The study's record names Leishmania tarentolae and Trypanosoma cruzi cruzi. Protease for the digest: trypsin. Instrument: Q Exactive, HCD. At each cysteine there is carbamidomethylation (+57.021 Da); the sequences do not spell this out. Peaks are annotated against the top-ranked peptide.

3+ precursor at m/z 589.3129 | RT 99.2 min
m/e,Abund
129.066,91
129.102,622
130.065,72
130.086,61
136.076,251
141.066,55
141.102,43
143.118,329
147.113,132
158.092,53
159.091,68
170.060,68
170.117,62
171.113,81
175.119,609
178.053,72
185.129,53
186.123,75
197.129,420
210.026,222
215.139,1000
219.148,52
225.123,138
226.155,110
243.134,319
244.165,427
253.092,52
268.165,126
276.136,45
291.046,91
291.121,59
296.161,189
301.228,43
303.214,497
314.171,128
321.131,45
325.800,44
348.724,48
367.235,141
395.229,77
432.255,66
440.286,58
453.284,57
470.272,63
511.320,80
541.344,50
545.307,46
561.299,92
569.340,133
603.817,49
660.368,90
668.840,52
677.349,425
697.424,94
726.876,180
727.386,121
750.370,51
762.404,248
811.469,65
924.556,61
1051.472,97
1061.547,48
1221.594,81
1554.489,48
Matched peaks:
  175.119 y1 +R
  303.214 y2 +K
  432.255 y3 +E
  561.299 y4 +E
  660.368 y5 +V
  603.817 y9^2+
  677.349 y10^2+ +F
  762.404 y12^2+ +AV
  243.134 b2 +EL
  314.171 b3 +A
  158.092 y1-17
  1061.547 y8-17
  668.840 y10-17^2+
  225.123 b2-18
  296.161 b3-18
  395.229 b4-18
  215.139 a2
  143.118 int. AV-28
  171.113 int. AV
  185.129 int. LA
  276.136 int. FQ
Best candidate: ELAVFQFRDVEEKR
Match confidence: high
Competing matches: none
PTMs: none; Explained intensity: 49%; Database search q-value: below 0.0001; Observed mass: 1764.917 Da; Residues the ladder does not order: E1-L2, Q6-D9